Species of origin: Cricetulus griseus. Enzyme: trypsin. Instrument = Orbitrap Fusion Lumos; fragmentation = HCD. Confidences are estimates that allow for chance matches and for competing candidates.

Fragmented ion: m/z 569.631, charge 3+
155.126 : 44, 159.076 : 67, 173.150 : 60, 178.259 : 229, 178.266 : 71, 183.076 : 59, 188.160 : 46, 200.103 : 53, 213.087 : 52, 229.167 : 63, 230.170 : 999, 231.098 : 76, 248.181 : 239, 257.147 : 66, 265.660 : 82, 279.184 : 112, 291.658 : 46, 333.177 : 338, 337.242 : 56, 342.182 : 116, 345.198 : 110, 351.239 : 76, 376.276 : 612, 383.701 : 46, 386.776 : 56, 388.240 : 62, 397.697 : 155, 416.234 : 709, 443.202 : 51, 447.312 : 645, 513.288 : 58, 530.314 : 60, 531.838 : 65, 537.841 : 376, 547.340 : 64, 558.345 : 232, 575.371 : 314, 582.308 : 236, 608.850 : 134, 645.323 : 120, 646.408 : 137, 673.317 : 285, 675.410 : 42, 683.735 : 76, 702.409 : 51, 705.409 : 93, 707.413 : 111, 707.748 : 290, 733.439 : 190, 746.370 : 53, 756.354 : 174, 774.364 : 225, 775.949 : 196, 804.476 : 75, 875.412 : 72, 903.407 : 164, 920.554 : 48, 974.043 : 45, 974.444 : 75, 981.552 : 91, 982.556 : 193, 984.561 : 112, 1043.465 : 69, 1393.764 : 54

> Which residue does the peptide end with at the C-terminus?
Lysine, written K.

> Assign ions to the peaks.
y1 = 376.276; y2 = 447.312; y3 = 575.371; y4 = 646.408; y5 = 733.439; y6 = 804.476; b1 = 345.198; b2 = 416.234; b3 = 513.288; b4 = 673.317; b5 = 774.364; b6 = 903.407; b7 = 974.444; y3-NH3 = 558.345; b5-H2O = 756.354; b8-H2O = 1043.465; a2 = 388.240; a4 = 645.323; a5 = 746.370; a6 = 875.412; AS internal = 159.076; AQ internal = 200.103; TE-H2O internal = 213.087; TE internal = 231.098; tag ion = 230.170

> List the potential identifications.
[TMT6plex]-DAPC[Carbamidomethyl]TEASAQAK[TMT6plex]
Confidence in the match: confident

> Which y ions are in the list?
y1, y2, y3, y4, y5 and y6.

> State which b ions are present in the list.
b1, b2, b3, b4, b5, b6 and b7.

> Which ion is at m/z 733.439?
The signal at m/z 733.439 corresponds to y5, namely the last 5 residues (SAQAK), charge 1+.

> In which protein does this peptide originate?
Nesprin-2 (Syne2, A0A9J7G3Y9), residues 289 to 300 (not unique: other genes encoding it, 2).